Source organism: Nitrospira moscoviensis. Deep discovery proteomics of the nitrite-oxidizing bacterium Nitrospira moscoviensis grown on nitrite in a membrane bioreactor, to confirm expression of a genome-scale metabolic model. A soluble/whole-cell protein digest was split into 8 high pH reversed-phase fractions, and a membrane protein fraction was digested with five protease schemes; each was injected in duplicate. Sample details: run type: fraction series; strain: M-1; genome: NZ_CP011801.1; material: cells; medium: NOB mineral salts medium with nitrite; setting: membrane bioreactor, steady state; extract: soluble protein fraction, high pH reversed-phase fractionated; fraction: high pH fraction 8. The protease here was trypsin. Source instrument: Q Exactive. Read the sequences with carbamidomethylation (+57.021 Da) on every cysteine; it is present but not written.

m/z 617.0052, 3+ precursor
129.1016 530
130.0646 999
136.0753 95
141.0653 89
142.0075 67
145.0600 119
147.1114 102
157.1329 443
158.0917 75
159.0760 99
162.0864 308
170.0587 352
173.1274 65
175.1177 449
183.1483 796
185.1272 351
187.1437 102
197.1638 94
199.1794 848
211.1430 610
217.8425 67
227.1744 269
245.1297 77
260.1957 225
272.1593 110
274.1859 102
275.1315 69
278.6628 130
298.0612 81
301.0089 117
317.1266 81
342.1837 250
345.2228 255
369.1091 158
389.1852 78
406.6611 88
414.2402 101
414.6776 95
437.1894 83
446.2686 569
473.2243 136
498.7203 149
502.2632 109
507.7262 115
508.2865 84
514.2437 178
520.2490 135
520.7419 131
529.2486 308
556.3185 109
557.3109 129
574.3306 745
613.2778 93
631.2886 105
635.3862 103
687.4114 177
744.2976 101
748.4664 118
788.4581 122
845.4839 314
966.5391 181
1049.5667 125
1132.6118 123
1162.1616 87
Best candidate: IIPIMMTGFGTIQTAVR
ID confidence: 99%
PTMs: none
Elemental formula: C83H141N21O22S2
Precursor mass error: -3.4 ppm
Matched intensity: 38%
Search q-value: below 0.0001
Protein match: Acetoacetate metabolism regulatory protein AtoC (atoC, A0A0K2GCK2)
Protein positions: 76-92
Protein's organism: Nitrospira moscoviensis
Observed mass: 1847.994 Da
Order not shown by the fragments: P3-T7, G8-F9
Marked peaks: 175.1177 -> y1 | 274.1859 -> y2 | 345.2228 -> y3 | 446.2686 -> y4 | 574.3306 -> y5 | 687.4114 -> y6 | 788.4581 -> y7 | 845.4839 -> y8 | 1049.5667 -> y10 | 227.1744 -> b2 | 158.0917 -> y1-NH3 | 556.3185 -> y5-H2O | 278.6628 -> y5-H2O^2 | 414.2402 -> y8-H2O^2 | 1132.6118 -> y11-H2O | 199.1794 -> a2 | 272.1593 -> internal GTI | 342.1837 -> internal PIM | 473.2243 -> internal PIMM | 631.2886 -> internal PIMMTG